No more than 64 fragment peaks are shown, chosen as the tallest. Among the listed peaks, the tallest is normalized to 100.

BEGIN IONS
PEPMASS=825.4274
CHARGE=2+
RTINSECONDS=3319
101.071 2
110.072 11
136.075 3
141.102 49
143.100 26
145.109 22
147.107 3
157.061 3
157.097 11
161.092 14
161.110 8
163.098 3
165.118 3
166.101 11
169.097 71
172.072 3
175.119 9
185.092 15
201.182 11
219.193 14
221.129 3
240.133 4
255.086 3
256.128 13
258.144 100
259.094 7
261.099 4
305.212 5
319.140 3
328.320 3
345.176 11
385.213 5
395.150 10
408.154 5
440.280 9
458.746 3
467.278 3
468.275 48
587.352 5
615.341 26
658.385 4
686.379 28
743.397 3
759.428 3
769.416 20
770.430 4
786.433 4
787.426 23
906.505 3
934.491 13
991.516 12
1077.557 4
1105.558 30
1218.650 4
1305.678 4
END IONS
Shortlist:
* [iTRAQ8plex]-YFATFGNLSSPAA (confidence 99%)
Modified residues: an iTRAQ 8-plex tag on the N-terminus
Chemical formula: C70[13C]7H112N17[15N]O22
Monoisotopic mass: 1648.8404 Da
Precursor error: -0.1 ppm
Intensity explained: 75%
Backbone bonds with an ion: 11 of 12
Source protein: Beta globin (Q8JH87)
Location: 41-53
Species: Ctenopharyngodon idella
Observed mass: 1648.840 Da
Specificity: one end was not made by the enzyme
Residues the ladder does not order: none
Assigned peaks:
136.075 imm Y
141.102 PA-CO internal
157.097 SP-CO internal
161.092 y2
169.097 PA internal
172.072 GN internal
185.092 SP internal
240.133 y3-H2O
256.128 SPA internal
258.144 y3
305.212 cleaved tag
319.140 FGN internal
345.176 y4
440.280 a1
468.275 b1
587.352 a2
615.341 b2
658.385 a3
686.379 b3
759.428 a4
769.416 b4-H2O
787.426 b4
906.505 a5
934.491 b5
991.516 b6
1077.557 a7
1105.558 b7
1218.650 b8
1305.678 b9

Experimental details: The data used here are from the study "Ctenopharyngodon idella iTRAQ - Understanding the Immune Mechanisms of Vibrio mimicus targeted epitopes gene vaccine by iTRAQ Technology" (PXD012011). Origin (species): Ctenopharyngodon idella. Digestion was done with trypsin. Mass spectrometer: Q Exactive.